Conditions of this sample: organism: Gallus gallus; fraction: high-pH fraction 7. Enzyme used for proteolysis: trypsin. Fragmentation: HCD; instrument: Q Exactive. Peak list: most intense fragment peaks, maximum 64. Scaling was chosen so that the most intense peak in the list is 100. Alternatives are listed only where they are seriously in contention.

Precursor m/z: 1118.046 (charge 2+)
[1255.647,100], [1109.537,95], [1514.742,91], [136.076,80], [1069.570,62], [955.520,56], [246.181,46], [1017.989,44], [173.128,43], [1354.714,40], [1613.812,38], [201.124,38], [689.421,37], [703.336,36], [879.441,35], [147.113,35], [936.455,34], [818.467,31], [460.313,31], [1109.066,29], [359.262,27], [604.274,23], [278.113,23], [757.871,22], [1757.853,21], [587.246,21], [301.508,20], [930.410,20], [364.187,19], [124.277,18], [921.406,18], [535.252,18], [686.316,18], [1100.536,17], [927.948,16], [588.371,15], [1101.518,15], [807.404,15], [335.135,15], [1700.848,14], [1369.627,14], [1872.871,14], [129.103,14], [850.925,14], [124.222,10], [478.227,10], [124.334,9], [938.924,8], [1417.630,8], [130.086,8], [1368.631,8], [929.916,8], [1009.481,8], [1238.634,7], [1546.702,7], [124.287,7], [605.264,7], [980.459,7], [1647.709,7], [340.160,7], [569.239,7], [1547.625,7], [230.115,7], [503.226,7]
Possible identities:
* SLYNGSVC[+57.0215]VWNHETQTLVK | 99%
Modified residues: carbamidomethylation on C8
Theoretical neutral mass: 2234.0790 Da
Intensity explained: 84%
Cleavages seen: 17 of 18
Cleavage: one end was not made by the enzyme
Explained peaks: y1-H2O = 129.103 | y1-NH3 = 130.086 | imm(Y) = 136.076 | y1 = 147.113 | a2 = 173.128 | b2 = 201.124 | int. TQ = 230.115 | y2 = 246.181 | int. YN = 278.113 | int. YNG = 335.135 | y3 = 359.262 | b3 = 364.187 | y4 = 460.313 | b4 = 478.227 | b5 = 535.252 | y5 = 588.371 | b6-H2O = 604.274 | b6-NH3 = 605.264 | y6 = 689.421 | b7-H2O = 703.336 | y12++ = 757.871 | y13++ = 807.404 | y7 = 818.467 | y14++ = 850.925 | y15++ = 879.441 | y16-NH3++ = 927.948 | b16-H2O++ = 929.916 | b16-NH3++ = 930.410 | y16++ = 936.455 | b16++ = 938.924 | y8 = 955.520 | b9 = 980.459 | y17-NH3++ = 1009.481 | y17++ = 1017.989 | y9 = 1069.570 | precursor-NH3++ = 1109.537 | y10-NH3 = 1238.634 | y10 = 1255.647 | y11 = 1354.714 | b12 = 1417.630 | y12 = 1514.742 | y13 = 1613.812 | b14 = 1647.709 | y14 = 1700.848 | y15 = 1757.853